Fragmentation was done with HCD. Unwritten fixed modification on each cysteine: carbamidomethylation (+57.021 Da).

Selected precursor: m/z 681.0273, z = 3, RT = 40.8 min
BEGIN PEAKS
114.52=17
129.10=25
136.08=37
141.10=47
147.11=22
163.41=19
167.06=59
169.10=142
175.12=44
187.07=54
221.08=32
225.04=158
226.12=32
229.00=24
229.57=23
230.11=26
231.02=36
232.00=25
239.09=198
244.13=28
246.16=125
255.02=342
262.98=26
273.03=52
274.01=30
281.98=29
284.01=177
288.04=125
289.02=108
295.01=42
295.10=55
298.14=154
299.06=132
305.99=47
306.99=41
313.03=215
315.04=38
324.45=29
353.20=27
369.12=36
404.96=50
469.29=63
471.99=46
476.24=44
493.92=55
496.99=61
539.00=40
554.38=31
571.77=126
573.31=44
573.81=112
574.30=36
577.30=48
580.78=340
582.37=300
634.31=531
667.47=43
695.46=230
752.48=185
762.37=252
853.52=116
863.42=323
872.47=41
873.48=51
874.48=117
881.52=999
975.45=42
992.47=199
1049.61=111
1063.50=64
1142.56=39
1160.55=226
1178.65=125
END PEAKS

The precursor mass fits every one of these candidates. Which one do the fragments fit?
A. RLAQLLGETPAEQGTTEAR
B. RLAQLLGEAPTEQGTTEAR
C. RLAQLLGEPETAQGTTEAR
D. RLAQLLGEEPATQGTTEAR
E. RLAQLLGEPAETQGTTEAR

Candidate E. How many b and y ions does each candidate match? 13 for A, 15 for B, 14 for C, 15 for D and 18 for E.

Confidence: 99%
Annotated peaks: y1 at 175.12, y2 at 246.16, y4 at 476.24, y5 at 577.30, y6 at 634.31, y7 at 762.37, y8 at 863.42, y9 at 992.47, y10 at 1063.50, y11 at 1160.55, y11²⁺ at 580.78, b4 at 469.29, b5 at 582.37, b6 at 695.46, b7 at 752.48, b8 at 881.52, b10 at 1049.61, b11 at 1178.65, y4-NH3²⁺ at 230.11, y11-H2O²⁺ at 571.77, a5 at 554.38, a6 at 667.47, a8 at 853.52, internal PA-CO at 141.10, internal PA at 169.10, internal GE at 187.07, internal EPA at 298.14